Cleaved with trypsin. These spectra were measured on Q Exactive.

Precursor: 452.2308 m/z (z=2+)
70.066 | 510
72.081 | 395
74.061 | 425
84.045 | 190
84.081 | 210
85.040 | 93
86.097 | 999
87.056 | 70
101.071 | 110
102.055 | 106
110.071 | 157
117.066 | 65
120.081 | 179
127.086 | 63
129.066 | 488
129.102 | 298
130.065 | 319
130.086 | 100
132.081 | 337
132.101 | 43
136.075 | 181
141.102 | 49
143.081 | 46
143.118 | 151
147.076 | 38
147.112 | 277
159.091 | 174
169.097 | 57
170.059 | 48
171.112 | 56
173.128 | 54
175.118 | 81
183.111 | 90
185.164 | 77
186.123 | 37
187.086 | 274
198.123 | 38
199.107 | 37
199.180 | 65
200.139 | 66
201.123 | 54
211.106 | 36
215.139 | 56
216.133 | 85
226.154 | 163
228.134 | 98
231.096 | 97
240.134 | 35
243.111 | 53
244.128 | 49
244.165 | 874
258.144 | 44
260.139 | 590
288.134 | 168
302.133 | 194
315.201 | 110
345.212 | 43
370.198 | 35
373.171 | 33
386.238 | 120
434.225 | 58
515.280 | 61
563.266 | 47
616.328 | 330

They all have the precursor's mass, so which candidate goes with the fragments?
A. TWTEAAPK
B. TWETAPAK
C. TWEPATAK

Answer: A
The number of matched b and y ions is 8 for A, 5 for B and 3 for C.

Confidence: firm, 99%
Marked peaks:
imm. P	70.066
a1	74.061
imm. E-H2O	84.045
imm. K-NH3	84.081
imm. E	102.055
y1-H2O	129.102
y1-NH3	130.086
y1	147.112
imm. W	159.091
y2-H2O	226.154
internal-AAP	240.134
y2	244.165
y5^2	258.144
a2	260.139
b2	288.134
internal-TEA	302.133
y3	315.201
internal-TEAA	373.171
y4	386.238
y5	515.280
y6	616.328